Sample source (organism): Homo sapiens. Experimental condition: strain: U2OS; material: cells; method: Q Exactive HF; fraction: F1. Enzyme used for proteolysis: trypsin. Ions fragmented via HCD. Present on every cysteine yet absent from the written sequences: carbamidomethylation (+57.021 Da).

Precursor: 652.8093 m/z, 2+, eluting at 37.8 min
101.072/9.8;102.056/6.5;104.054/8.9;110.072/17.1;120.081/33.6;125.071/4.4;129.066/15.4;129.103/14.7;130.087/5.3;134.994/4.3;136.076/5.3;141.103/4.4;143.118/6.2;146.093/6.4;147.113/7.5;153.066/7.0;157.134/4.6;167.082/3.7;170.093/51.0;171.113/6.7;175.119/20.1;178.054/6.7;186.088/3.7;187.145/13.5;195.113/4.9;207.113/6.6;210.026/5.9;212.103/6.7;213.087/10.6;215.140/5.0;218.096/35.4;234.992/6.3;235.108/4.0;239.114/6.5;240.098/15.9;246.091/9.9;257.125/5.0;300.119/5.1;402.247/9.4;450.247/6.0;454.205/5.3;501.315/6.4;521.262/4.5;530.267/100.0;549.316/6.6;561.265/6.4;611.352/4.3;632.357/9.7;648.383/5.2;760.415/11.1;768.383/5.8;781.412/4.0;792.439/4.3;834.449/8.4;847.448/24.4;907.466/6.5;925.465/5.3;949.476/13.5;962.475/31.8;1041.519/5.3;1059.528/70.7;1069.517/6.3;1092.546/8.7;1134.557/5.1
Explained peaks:
m/z 175.119: y1
m/z 402.247: y3
m/z 501.315: y4
m/z 632.357: y5
m/z 760.415: y6
m/z 847.448: y7
m/z 962.475: y8
m/z 1059.528: y9
m/z 530.267: y9²⁺
m/z 246.091: b2
m/z 1041.519: y9-H2O
m/z 521.262: y9-H2O²⁺
m/z 218.096: a2
m/z 213.087: internal-PN(deam)
m/z 300.119: internal-PN(deam)S
m/z 101.072: imm Q
m/z 104.054: imm M
Peptide matches:
1) NMPN(deam)SQMVNIR (0.99)
Explained intensity: 48%; Cleavages seen: 8 of 10; Protein's organism: Homo sapiens; Measured neutral mass: 1303.604 Da